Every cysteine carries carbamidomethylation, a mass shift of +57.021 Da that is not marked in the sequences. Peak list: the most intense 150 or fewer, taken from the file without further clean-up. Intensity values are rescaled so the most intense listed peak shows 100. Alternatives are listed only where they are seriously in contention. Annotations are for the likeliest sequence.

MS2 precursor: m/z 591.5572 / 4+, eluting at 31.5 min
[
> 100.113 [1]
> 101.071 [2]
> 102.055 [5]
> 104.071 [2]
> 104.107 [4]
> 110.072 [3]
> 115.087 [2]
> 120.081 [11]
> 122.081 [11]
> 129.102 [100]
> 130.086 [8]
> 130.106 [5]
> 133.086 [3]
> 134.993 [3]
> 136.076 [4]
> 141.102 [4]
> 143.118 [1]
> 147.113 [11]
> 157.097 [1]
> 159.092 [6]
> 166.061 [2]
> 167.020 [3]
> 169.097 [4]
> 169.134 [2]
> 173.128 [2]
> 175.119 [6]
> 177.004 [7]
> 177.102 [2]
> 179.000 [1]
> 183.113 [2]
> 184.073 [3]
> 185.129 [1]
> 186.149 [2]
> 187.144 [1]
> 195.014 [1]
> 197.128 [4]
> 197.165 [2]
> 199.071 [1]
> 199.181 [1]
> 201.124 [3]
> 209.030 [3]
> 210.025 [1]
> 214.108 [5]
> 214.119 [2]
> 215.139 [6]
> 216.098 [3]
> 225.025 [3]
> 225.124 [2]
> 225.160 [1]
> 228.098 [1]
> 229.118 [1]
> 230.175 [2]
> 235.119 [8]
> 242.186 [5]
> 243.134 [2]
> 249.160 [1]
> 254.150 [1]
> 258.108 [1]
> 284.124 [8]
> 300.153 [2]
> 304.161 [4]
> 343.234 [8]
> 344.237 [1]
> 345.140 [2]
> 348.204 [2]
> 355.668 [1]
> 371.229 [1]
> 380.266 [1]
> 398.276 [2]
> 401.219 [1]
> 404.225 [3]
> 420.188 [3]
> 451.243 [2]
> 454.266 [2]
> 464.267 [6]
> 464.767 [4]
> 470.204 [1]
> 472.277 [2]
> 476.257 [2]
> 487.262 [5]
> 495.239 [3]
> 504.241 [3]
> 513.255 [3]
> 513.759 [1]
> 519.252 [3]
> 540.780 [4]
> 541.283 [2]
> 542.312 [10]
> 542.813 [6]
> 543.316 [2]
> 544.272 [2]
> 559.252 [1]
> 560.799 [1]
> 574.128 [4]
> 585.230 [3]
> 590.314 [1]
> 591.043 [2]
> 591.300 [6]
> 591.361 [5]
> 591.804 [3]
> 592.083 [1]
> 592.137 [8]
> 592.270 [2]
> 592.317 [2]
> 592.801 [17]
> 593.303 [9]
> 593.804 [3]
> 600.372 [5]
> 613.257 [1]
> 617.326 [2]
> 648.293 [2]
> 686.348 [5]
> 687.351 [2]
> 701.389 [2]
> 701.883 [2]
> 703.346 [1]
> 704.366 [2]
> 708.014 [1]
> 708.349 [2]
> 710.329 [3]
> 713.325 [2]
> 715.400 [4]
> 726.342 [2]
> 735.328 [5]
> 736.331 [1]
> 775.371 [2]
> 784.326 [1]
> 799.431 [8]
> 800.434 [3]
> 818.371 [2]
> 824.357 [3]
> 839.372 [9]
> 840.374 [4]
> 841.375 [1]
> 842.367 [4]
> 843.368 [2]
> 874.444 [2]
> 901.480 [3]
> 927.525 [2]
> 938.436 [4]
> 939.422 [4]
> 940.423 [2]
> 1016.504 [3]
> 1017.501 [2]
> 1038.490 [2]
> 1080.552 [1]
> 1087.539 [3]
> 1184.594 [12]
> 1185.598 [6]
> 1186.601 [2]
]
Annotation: y1 147.113 | y3 343.234 | y4 472.277 | y5 600.372 | y6 715.400 | y7 901.480 | y7^2 451.243 | y8 1016.504 | y9 1087.539 | y9^2 544.272 | y10 1184.594 | y18^3 708.014 | b2 242.186 | b8^2 476.257 | b9 1080.552 | b9^2 540.780 | y1-H2O 129.102 | y1-NH3 130.086 | y4-H2O 454.266 | b2-NH3 225.160 | Q immonium 101.071 | E immonium 102.055 | H immonium 110.072 | W immonium 159.092 | y1-H2O iso1 130.106 | y3 iso1 344.237 | b9^2 iso1 541.283 | y18^3 iso1 708.349 | y8 iso1 1017.501 | y10 iso1 1185.598 | y10 iso2 1186.601
Peptide candidates:
1. LKPHLM[+15.9949]SQEVPADWDKEPVK (high, 99%)
PTMs: oxidation on M6 | Chemical formula: C106H167N27O32S | Theoretical neutral mass: 2362.1991 Da | Precursor error: +0.2 ppm | Share of listed intensity explained: 37% | Backbone bonds with an ion: 12 of 19 | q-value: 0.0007 | Precursor neutral mass: 2362.200 Da

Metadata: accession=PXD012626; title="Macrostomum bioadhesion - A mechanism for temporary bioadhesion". Sample species: Macrostomum lignano. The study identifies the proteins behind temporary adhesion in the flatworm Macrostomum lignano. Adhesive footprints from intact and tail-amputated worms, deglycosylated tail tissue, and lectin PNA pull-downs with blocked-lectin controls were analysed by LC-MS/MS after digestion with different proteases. Recorded for this sample: strain: DV1. The digest was prepared with trypsin. Which instrument and fragmentation? Q Exactive and HCD.